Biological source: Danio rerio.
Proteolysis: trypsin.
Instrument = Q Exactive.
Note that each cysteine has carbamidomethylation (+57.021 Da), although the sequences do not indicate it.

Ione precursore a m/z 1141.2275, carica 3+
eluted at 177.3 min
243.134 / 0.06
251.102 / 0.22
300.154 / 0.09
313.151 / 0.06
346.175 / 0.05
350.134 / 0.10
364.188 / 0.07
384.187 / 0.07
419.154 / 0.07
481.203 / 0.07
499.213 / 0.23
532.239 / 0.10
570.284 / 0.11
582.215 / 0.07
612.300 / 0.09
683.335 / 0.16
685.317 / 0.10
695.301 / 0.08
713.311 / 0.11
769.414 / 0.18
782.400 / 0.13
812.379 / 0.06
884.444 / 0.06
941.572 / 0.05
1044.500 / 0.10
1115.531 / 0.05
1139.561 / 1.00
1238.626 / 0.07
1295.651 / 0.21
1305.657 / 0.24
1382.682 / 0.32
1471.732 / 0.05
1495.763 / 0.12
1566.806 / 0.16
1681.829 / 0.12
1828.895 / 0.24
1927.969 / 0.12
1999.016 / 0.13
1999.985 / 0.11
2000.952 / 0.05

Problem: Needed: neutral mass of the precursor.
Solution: (m/z − 1.00728) × 3 = 3420.661 Da.

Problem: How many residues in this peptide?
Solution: The peptide is 32 residues long.

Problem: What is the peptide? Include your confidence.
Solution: SYIEGYVPSQADIAVFDALSGVPSADLCHALR [confident]

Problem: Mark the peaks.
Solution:
769.414 → y(6)
884.444 → y(7)
1139.561 → y(10)
570.284 → y(10)^2
1238.626 → y(11)
1295.651 → y(12)
1382.682 → y(13)
1495.763 → y(14)
1566.806 → y(15)
1681.829 → y(16)
1828.895 → y(17)
1927.969 → y(18)
1999.016 → y(19)
1305.657 → y(25)^2
251.102 → b(2)
364.188 → b(3)
713.311 → b(6)
812.379 → b(7)
683.335 → y(13)-NH3^2
346.175 → b(3)-H2O
532.239 → b(5)-H2O
695.301 → b(6)-H2O
685.317 → a(6)
243.134 → internal IE
300.154 → internal IEG
313.151 → internal PSQ
350.134 → internal EGY
384.187 → internal PSQA
499.213 → internal PSQAD
612.300 → internal PSQADI